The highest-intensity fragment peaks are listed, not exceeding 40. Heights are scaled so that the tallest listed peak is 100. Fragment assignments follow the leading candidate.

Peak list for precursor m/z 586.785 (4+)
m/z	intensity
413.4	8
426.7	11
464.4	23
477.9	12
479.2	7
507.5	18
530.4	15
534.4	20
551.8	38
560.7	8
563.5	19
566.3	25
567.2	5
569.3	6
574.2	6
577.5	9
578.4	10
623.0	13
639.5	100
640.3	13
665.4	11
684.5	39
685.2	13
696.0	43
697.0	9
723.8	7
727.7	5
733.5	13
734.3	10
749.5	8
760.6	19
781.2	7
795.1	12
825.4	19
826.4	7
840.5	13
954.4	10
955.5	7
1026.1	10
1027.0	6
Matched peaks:
479.2  y4
566.3  y5
665.4  y6
825.4  y7
413.4  y7^2
954.4  y8
477.9  y8^2
534.4  y9^2
639.5  b11^2
426.7  b11^3
696.0  b12^2
760.6  b13^2
507.5  b13^3
840.5  b14^2
623.0  b16^3
1026.1  b18^2
684.5  b18^3
733.5  b19^3
464.4  b12^3 or b4
567.2  y5 M+1
826.4  y7 M+1
955.5  y8 M+1
What it could be: {"RIGHIDPNC[+57.0215]DVIEC[+57.0215]VSNAFK": "firm"}
Modified residues: carbamidomethylation on C9 and carbamidomethylation on C14
Monoisotopic mass: 2343.1100 Da

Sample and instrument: This sample is of Magallana gigas origin. Conditions of this sample: material: gill mitochondria; extract: phosphoprotein-enriched mitochondrial proteins. The digesting enzyme was trypsin. These are CID spectra. Expect fragment mass errors of up to 0.5 m/z.